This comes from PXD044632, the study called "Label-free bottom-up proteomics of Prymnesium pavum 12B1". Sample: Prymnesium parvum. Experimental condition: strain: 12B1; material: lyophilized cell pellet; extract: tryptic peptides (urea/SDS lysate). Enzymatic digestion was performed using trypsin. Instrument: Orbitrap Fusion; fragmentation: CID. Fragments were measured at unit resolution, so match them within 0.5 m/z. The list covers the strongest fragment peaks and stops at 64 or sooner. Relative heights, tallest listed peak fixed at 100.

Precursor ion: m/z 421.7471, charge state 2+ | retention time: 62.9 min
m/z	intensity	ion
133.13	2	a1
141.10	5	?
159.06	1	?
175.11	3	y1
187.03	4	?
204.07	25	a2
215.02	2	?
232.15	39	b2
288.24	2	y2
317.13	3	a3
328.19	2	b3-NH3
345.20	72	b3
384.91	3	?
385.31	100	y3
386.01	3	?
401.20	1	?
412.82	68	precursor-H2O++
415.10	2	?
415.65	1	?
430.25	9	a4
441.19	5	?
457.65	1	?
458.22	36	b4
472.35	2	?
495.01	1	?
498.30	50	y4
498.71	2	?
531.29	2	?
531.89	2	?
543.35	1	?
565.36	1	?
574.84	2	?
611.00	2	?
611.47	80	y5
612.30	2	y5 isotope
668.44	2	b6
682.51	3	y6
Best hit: C(cam)ALIPIR
Assignment confidence: 0.99
Theoretical neutral mass: 841.4844 Da | Precursor error: -5.6 ppm | Matched intensity: 92% | Bond coverage: 6 of 6 | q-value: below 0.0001 | Organism: Prymnesium parvum | Order not shown by the fragments: none